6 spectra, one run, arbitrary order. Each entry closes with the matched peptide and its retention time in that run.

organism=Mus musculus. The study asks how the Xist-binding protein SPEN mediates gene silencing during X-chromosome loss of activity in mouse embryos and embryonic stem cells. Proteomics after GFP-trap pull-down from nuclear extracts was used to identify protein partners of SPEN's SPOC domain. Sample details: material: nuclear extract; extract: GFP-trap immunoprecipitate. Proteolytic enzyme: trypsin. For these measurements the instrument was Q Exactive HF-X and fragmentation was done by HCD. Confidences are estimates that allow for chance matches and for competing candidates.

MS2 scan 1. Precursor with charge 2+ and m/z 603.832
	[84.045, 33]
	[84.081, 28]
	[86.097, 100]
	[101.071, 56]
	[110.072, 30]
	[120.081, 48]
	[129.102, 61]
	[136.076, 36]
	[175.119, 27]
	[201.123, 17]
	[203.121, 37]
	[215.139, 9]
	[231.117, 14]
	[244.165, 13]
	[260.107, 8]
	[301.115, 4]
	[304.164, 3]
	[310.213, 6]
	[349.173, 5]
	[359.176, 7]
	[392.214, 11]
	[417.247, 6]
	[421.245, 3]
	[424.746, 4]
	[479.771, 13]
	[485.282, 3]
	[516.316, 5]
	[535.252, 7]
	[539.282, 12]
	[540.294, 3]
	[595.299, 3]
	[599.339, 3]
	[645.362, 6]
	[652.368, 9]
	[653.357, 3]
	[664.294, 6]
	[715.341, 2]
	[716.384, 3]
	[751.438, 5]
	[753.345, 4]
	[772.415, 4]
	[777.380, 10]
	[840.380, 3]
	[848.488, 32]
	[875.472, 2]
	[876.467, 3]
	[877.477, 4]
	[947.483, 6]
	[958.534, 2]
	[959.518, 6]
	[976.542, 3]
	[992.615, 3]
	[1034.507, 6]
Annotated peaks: 84.05: Q-NH3 immonium, 84.08: K-NH3 immonium, 86.10: L/I immonium, 101.07: Q immonium, 120.08: F immonium, 129.10: y1-H2O, 203.12: a2, 231.12: b2, 260.11: internal-MQ, 310.21: internal-PVL, 359.18: b3, 392.21: y4, 424.75: y8^2, 479.77: y9-H2O^2, 539.28: y5, 645.36: internal-PVLFTS, 652.37: y6, 751.44: y7, 848.49: y8, 958.53: y9-H2O, 959.52: y9-NH3, 976.54: y9
Putative peptide: VMQPVLFTSGK
Conf.: confident, 99%
Also possible: none
Likely co-fragmented peptide: SSSGLLEWDSK (2+, m/z 604.79): 349.17: y3, 535.25: y4, 664.29: y5, 777.38: y6, 947.48: y8
Eluted at 55.2 min

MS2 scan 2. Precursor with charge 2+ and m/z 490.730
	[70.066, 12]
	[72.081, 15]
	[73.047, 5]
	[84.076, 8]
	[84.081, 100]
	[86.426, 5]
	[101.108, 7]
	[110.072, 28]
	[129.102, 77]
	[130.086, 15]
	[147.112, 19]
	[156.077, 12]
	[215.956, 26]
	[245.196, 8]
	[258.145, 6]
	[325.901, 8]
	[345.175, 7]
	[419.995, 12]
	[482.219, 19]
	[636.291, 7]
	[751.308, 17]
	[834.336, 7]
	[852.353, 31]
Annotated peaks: 84.08: K-NH3 immonium, 101.11: a1, 129.10: y1-H2O, 130.09: y1-NH3, 147.11: y1, 258.15: y2-H2O, 345.18: b3, 482.22: precursor-NH3^2, 751.31: y7, 834.34: b8, 852.35: y8
Putative peptide: KTDDGSTEK
Conf.: confident, 99%
Also possible: none
Eluted at 14.5 min

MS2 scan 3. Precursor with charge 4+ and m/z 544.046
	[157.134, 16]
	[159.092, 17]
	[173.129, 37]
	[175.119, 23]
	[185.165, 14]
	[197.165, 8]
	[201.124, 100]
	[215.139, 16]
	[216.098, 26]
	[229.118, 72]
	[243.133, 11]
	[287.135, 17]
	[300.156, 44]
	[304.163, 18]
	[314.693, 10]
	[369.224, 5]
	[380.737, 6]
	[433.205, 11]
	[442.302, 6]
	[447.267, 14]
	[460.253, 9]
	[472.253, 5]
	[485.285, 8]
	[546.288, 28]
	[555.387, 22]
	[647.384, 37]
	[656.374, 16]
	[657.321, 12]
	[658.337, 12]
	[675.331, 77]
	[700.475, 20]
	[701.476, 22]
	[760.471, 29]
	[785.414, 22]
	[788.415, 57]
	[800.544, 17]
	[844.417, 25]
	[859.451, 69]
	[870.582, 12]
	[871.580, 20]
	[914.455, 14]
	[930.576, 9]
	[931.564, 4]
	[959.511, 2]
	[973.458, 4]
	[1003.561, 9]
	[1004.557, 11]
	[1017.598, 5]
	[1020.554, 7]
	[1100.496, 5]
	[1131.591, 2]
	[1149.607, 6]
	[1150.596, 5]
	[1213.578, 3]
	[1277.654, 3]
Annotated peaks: 173.13: a2, 201.12: b2, 380.74: y7^2, 447.27: y4, 472.25: b4, 647.38: y6, 656.37: b6, 760.47: y7, 785.41: b7, 914.46: b8, 930.58: y9, 1017.60: y10
Putative peptide: SLDRALEEAGNSGILSLSGRK
Conf.: confident, 99%
Also possible: none
Eluted at 59.4 min

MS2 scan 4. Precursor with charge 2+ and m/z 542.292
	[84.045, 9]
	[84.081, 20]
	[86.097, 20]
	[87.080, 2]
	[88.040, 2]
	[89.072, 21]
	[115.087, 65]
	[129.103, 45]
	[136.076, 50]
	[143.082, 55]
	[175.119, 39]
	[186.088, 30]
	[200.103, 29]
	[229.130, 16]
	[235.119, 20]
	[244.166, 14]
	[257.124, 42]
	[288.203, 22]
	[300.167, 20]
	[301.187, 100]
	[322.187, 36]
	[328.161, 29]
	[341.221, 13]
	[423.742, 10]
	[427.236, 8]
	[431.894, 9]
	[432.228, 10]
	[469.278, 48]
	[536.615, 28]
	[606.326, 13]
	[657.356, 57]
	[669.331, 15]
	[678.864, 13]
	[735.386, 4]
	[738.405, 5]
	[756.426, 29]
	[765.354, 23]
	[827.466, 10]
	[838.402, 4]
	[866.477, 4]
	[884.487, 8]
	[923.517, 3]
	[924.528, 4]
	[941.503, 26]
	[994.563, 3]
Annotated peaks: 84.08: K-NH3 immonium, 115.09: a2, 129.10: y1-H2O, 143.08: b2, 186.09: internal-AGG, 200.10: b3, 229.13: a4, 257.12: b4, 300.17: a5, 301.19: y3, 328.16: b5, 427.24: b6, 469.28: y5, 657.36: y7, 756.43: y8, 827.47: y9, 866.48: y10-H2O, 884.49: y10, 941.50: y11
Putative peptide: AAGGAVSTPAPGK
Conf.: confident, 99%
Also possible: none
Eluted at 24.5 min

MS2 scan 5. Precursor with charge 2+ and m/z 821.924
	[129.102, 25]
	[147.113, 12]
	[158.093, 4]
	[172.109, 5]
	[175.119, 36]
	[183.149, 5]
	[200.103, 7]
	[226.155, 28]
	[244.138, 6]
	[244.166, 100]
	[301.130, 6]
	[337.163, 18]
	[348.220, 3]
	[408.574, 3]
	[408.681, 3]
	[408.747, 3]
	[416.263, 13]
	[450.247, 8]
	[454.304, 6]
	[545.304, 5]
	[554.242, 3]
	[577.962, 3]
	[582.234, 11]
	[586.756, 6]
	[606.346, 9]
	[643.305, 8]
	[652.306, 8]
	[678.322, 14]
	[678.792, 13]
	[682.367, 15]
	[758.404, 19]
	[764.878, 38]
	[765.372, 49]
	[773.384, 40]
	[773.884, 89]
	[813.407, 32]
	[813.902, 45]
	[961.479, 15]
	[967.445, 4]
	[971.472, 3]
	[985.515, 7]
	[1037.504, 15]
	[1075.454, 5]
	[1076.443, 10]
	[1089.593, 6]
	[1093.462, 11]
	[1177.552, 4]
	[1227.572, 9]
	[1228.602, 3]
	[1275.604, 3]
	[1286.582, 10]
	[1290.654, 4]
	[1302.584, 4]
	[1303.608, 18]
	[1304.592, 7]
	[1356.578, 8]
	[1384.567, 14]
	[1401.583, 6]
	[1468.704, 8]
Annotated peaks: 158.09: y1-NH3, 172.11: a2, 175.12: y1, 200.10: b2, 337.16: b3, 416.26: y3, 450.25: b4, 545.30: y4, 606.35: b5, 678.32: b11^2, 682.37: y5, 813.41: precursor-NH3^2, 813.90: precursor-NH3^2 isotope, 961.48: b8, 1037.50: y8, 1227.57: b10
Putative peptide: AQHIRPEEHEQLR
Conf.: confident, 99%
Also possible: none
Eluted at 21.0 min

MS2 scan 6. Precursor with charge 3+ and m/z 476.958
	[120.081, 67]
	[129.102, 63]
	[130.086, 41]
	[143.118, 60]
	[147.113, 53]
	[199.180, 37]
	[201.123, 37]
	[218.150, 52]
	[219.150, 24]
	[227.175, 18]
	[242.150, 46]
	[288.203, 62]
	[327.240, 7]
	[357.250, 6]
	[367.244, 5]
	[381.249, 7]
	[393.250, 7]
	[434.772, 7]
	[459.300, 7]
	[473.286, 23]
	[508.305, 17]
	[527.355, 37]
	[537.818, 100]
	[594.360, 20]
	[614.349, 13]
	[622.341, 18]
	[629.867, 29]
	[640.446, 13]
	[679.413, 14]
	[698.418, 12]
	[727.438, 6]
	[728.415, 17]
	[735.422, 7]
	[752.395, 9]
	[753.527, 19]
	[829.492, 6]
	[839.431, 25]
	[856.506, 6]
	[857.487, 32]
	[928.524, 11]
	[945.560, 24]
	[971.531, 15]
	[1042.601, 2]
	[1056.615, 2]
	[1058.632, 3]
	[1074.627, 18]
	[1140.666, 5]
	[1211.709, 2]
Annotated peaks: 120.08: F immonium, 129.10: y1-H2O, 130.09: y1-NH3, 147.11: y1, 199.18: internal-LI-CO, 201.12: y2-NH3, 218.15: y2, 227.18: internal-LI, 242.15: b3, 367.24: internal-PIR, 381.25: internal-GLIP, 434.77: b8^2, 537.82: y9^2, 594.36: y10^2, 679.41: y12^2, 1056.62: y9-H2O, 1074.63: y9, 1211.71: b11
Putative peptide: AGLIPIRFITEAK
Conf.: confident, 99%
Also possible: none
Eluted at 65.4 min